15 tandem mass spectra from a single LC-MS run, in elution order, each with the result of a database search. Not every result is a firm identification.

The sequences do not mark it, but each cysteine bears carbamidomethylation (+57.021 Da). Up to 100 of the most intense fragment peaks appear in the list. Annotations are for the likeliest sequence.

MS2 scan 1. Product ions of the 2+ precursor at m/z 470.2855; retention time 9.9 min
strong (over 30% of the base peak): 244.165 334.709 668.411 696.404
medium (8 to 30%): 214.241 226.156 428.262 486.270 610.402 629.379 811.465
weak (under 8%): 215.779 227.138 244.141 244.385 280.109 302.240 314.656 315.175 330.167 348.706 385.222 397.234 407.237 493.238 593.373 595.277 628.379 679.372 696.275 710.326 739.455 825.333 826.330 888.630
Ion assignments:
ion	m/z
y2-H2O	226.16
y2-NH3	227.14
y2	244.17
b2	330.17
b5(2+)	348.71
b6(2+)	397.23
b3	486.27
y5-NH3	593.37
y5	610.40
a5	668.41
b5-NH3	679.37
b5	696.40
y6	739.46
Best hit: K[Lactyl]ERPLPK
Assignment confidence: 85%
Close rivals: another sequence or form [15%]
Formula: C42H74N12O12
Protein: Transcription factor Sp2 (SP2, Q02086)
Species: Homo sapiens
Stretches of unproven order: P4-L5

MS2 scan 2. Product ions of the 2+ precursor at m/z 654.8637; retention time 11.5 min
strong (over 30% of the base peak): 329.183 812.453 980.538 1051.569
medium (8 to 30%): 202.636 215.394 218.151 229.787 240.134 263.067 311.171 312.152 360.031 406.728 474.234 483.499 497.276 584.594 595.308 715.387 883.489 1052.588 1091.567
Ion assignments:
ion	m/z
y2	218.15
b2-H2O	240.13
b3-H2O	311.17
b3-NH3	312.15
b3	329.18
y7(2+)	406.73
b5	497.28
internal PPK[Lactyl]AE	595.31
y6	715.39
y7	812.45
y8	883.49
y9	980.54
y10	1051.57
b10	1091.57
Best hit: KEAPAPPK[Lactyl]AEAK
Assignment confidence: 70%
Close rivals: another sequence or form [30%]

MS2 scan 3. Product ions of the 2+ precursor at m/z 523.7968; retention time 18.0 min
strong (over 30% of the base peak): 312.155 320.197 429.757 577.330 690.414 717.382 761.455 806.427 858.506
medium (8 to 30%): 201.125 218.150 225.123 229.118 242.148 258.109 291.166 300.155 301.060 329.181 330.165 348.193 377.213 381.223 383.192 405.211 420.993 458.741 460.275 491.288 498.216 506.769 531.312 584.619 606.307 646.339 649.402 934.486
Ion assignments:
ion	m/z
y3	377.21
y6(2+)	381.22
y7(2+)	429.76
y4	577.33
y5	690.41
y6	761.46
y7	858.51
Best hit: TSPALK[Lactyl]TTR
Assignment confidence: 75%
Close rivals: another sequence or form [25%]

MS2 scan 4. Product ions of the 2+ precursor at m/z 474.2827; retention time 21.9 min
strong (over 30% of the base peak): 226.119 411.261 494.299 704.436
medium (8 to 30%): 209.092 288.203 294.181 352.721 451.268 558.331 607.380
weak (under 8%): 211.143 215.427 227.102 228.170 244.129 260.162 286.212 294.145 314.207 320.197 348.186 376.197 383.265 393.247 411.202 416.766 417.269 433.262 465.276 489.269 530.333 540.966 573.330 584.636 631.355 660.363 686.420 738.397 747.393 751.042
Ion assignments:
ion	m/z
internal PL	211.14
b2-H2O	226.12
b2-NH3	227.10
b2	244.13
internal LK[Lactyl]-CO	286.21
y2	294.18
internal LK[Lactyl]	314.21
y5(2+)	352.72
internal PLK[Lactyl]	411.26
y6(2+)	416.77
y6(2+)+i	417.27
prec-H2O(2+)	465.28
y3	494.30
internal PLK[Lactyl]F	558.33
y4	607.38
y5	704.44
Best hit: DKPLK[Lactyl]FK
Assignment confidence: 90%
Close rivals: none found
Formula: C45H74N10O12
Protein: Methyl-CpG-binding protein 2 (MECP2, P51608)
Species: Homo sapiens
Stretches of unproven order: F6-K7

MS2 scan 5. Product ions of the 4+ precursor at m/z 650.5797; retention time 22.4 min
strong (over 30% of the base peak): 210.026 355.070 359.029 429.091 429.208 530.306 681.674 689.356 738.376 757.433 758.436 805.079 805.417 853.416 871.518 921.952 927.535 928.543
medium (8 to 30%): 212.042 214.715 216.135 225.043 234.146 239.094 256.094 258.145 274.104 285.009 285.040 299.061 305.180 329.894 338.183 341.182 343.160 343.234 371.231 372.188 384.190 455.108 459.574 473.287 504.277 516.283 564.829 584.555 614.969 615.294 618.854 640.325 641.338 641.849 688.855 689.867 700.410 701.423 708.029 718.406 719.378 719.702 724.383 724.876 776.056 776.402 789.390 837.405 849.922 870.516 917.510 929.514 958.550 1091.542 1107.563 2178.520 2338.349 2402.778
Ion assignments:
ion	m/z
y2-H2O	216.14
y2	234.15
b3-H2O	256.09
internal SLG	258.15
b3	274.10
y3	305.18
internal GIK[Lactyl]	371.23
y13(3+)	459.57
y5	516.28
y17(3+)	614.97
y12(2+)	640.33
y18(3+)	681.67
y13(2+)	688.86
y13(2+)+i	689.36
y19(3+)	719.38
y14(2+)	724.38
y20(3+)	738.38
y21(3+)	776.06
b22(3+)	789.39
y22(3+)	805.08
y22(3+)+i	805.42
y16(2+)	853.42
y17(2+)	921.95
Best hit: GESLGIK[Lactyl]HEEAPGHRPTTNPNASK
Assignment confidence: 70%
Close rivals: another sequence or form [30%]

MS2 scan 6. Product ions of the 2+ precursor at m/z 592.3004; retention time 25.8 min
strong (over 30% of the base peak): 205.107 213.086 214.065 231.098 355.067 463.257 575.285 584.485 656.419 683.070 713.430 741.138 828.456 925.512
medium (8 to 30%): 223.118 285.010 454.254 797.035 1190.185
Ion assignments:
ion	m/z
internal PD	213.09
a2	231.10
y8-H2O(2+)	454.25
y8(2+)	463.26
y5	656.42
y6	713.43
y7	828.46
y8	925.51
Best hit: EEPDGPALK[Lactyl]R
Assignment confidence: 35%
Close rivals: another sequence or form [65%]

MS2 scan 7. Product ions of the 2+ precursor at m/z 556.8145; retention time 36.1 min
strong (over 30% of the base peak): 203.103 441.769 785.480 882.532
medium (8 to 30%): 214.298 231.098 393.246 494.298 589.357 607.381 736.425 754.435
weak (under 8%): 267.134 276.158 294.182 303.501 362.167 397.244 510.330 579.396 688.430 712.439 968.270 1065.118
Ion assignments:
ion	m/z
a2	203.10
b2	231.10
y2	276.16
internal PPV	294.18
y6(2+)	393.25
internal PVK[Lactyl]	397.24
y7(2+)	441.77
internal PPVK[Lactyl]	494.30
internal PVK[Lactyl]L	510.33
y4	589.36
internal PPVK[Lactyl]L	607.38
y5	688.43
internal PPVK[Lactyl]LE	736.43
y6	785.48
y7	882.53
Best hit: TEPPVK[Lactyl]LEK
Assignment confidence: 85%
Close rivals: another sequence or form [15%]
Formula: C50H85N11O17
Protein: Breast cancer metastasis-suppressor 1-like protein (BRMS1L, Q5PSV4)
Species: Homo sapiens
Stretches of unproven order: T1-E2, K6-L7, E8-K9

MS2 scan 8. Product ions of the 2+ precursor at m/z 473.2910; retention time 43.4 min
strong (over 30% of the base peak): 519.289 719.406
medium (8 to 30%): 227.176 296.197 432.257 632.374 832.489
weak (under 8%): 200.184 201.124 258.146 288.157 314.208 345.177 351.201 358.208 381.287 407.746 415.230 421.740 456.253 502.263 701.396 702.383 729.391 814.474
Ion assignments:
ion	m/z
internal LS	201.12
b2	227.18
internal GK[Lactyl]	258.15
internal SIS	288.16
b3-H2O	296.20
b3	314.21
internal SGK[Lactyl]	345.18
y6-H2O(2+)	351.20
y2-NH3	358.21
y7-H2O(2+)	407.75
y3-NH3	415.23
y3	432.26
y4-NH3	502.26
y4	519.29
y5	632.37
y6-H2O	701.40
y6-NH3	702.38
y6	719.41
y7-H2O	814.47
y7	832.49
Best hit: LLSISGK[Lactyl]R
Assignment confidence: 75%
Close rivals: another sequence or form [25%]

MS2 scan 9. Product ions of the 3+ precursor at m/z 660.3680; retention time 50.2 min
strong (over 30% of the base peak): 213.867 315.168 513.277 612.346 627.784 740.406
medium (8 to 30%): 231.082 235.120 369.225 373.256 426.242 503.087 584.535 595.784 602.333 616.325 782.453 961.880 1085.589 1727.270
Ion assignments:
ion	m/z
internal GAVS	315.17
y3	369.23
y4	426.24
y5	513.28
y6	612.35
y8	740.41
Best hit: KPALDK[Lactyl]GLGTGQGAVSGPPR as its M+1 isotope
Assignment confidence: 20%
Close rivals: K[Lactyl]PALDKGLGTGQGAVSGPPR as its M+1 isotope [15%]; another sequence or form [65%]
Positional isomers that this scan does not fully resolve.

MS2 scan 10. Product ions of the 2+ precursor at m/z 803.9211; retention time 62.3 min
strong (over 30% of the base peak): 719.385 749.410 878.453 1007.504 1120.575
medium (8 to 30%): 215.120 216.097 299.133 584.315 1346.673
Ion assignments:
ion	m/z
internal TN	216.10
y6	749.41
y7	878.45
y8	1007.50
y9	1120.58
Best hit: GITNTLEESSSLK[Lactyl]R
Assignment confidence: 40%
Close rivals: another sequence or form [60%]

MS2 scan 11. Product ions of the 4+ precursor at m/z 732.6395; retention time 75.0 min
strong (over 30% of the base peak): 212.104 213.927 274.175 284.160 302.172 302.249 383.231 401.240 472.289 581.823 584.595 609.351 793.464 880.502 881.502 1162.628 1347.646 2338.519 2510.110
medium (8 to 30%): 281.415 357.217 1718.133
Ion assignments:
ion	m/z
internal PN	212.10
a2	274.18
b2-H2O	284.16
b2	302.17
b3-H2O	383.23
b3	401.24
y4	472.29
y11(2+)	581.82
y5	609.35
y7	793.46
y8	880.50
y8+i	881.50
y11	1162.63
Best hit: K[Lactyl]TVLSSSLNNHPQTSVPNASALHPSLR
Assignment confidence: 40%
Close rivals: another sequence or form [60%]

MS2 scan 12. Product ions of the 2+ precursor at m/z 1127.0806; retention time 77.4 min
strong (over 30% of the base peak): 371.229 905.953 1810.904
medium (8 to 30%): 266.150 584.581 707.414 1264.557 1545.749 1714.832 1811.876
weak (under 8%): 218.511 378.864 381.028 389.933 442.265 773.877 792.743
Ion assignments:
ion	m/z
internal APP	266.15
b3	371.23
b4	442.27
b7	707.41
y18(2+)	905.95
y12	1264.56
y15	1545.75
y18	1810.90
Best hit: GLK[Lactyl]APPAPLAASEVTNSNSAER as its M+1 isotope
Assignment confidence: 40%
Close rivals: another sequence or form [60%]

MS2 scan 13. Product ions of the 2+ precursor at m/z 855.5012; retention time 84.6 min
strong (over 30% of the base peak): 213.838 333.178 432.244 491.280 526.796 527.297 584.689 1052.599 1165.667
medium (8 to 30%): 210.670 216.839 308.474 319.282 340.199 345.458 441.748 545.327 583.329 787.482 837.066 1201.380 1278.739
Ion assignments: no ion series assigned
Best hit: none found

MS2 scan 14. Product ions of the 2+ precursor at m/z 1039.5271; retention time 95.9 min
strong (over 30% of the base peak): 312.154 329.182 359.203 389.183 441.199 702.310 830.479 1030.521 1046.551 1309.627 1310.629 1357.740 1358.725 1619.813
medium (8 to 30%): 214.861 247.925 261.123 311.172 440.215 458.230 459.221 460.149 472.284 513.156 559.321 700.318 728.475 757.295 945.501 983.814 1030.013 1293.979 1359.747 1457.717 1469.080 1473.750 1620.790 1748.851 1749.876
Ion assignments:
ion	m/z
b2-H2O	311.17
b2-NH3	312.15
b2	329.18
y3	359.20
b3-H2O	440.22
b3-NH3	441.20
b3	458.23
y4	472.28
y5	559.32
b5-H2O	702.31
y8	830.48
y9	945.50
prec-H2O(2+)	1030.01
prec-NH3(2+)	1030.52
y10	1046.55
y13	1357.74
y15	1619.81
y16	1748.85
Best hit: QK[Lactyl]EFDPTITDASLSLPSR as its M+1 isotope
Assignment confidence: 90%
Close rivals: none found
Formula: C90H145N23O33
Protein: Caldesmon (CALD1, Q05682)
Species: Homo sapiens
Stretches of unproven order: Q1-K2, F4-D5, P6-I8, A11-L13, P16-R18

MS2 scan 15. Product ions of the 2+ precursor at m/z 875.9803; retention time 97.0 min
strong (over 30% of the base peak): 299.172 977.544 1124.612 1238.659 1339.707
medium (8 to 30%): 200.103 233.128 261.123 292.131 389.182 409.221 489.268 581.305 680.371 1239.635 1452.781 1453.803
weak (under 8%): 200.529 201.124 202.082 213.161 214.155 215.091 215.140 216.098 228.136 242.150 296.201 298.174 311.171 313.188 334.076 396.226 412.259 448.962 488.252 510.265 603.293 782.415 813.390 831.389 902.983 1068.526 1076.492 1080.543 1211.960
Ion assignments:
ion	m/z
internal AQ	200.10
internal QL-CO	214.16
internal LT	215.14
internal TN	216.10
internal QL	242.15
b3	299.17
internal AQL	313.19
y3	409.22
b4	412.26
y8(2+)	489.27
y4	510.27
y5	581.31
y6	680.37
y13-NH3(2+)	782.42
y8	977.54
y9	1124.61
y10	1238.66
y11	1339.71
y12	1452.78
Best hit: VAQLTNFPK[Lactyl]VATSFR
Assignment confidence: 75%
Close rivals: another sequence or form [25%]

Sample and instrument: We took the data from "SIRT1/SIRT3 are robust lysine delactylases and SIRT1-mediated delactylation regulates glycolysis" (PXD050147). Species: Homo sapiens. Recorded for this sample: strain: HepG2; material: cells; health: hepatoblastoma; genotype: SIRT1 knockout; extract: lysine lactylation peptide enrichment (pan anti-Kla). Digested with trypsin. The instrument in this experiment was Q Exactive HF; ions were fragmented by HCD.